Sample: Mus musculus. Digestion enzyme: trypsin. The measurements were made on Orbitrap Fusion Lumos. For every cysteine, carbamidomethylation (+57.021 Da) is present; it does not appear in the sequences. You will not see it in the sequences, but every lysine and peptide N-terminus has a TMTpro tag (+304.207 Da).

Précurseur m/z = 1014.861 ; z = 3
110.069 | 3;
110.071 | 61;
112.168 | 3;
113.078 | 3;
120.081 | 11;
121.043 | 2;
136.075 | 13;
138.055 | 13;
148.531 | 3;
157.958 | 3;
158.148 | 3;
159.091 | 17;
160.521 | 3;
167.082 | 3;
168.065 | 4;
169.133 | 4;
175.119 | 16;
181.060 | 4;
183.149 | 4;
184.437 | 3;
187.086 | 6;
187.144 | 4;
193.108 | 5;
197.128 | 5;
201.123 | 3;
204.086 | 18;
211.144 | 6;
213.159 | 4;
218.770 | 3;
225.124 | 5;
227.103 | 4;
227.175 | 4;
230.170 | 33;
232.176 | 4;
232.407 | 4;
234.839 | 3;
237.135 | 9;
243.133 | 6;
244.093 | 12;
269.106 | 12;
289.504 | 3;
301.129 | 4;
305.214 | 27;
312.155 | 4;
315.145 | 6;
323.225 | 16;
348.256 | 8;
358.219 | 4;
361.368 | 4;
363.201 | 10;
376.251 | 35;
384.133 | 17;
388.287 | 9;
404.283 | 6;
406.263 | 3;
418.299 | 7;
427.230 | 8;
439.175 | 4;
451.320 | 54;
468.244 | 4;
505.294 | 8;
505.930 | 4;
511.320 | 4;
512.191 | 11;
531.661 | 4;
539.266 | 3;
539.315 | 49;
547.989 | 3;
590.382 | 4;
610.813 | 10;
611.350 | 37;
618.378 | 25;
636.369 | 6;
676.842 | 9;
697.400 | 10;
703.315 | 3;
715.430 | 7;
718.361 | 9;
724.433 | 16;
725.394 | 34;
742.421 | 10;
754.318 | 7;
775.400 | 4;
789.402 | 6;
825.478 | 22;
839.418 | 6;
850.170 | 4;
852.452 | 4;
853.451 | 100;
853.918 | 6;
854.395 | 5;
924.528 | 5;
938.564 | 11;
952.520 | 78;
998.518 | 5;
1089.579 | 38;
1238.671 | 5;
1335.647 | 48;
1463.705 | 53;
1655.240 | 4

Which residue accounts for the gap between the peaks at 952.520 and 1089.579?
The step is 137.059; histidine (H) has residue mass 137.059 and matches it.

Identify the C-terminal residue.
That is lysine (K).

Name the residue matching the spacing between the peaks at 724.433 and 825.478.
The gap equals 101.045 and corresponds to threonine (T), which has a residue mass of 101.048.

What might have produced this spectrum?
- AYWQVHMDQLEVGNELTLCK (near certain)

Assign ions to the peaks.
451.320 -> y1; 611.350 -> y2; 724.433 -> y3; 825.478 -> y4; 938.564 -> y5; 1238.671 -> y8; 376.251 -> b1; 539.315 -> b2; 725.394 -> b3; 853.451 -> b4; 952.520 -> b5; 1089.579 -> b6; 610.813 -> b7^2; 1335.647 -> b8; 1463.705 -> b9; 348.256 -> a1; 511.320 -> a2; 697.400 -> a3; 924.528 -> a5; 225.124 -> LE-18 internal; 237.135 -> VH internal; 243.133 -> LE internal; 244.093 -> DQ internal; 269.106 -> HM internal; 315.145 -> WQ internal; 384.133 -> HMD internal; 512.191 -> HMDQ internal; 110.071 -> immonium H; 136.075 -> immonium Y; 159.091 -> immonium W; 305.214 -> tag ion

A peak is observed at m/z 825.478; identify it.
The identity of the m/z 825.478 peak is y4: the last 4 residues (TLCK), charge 1+.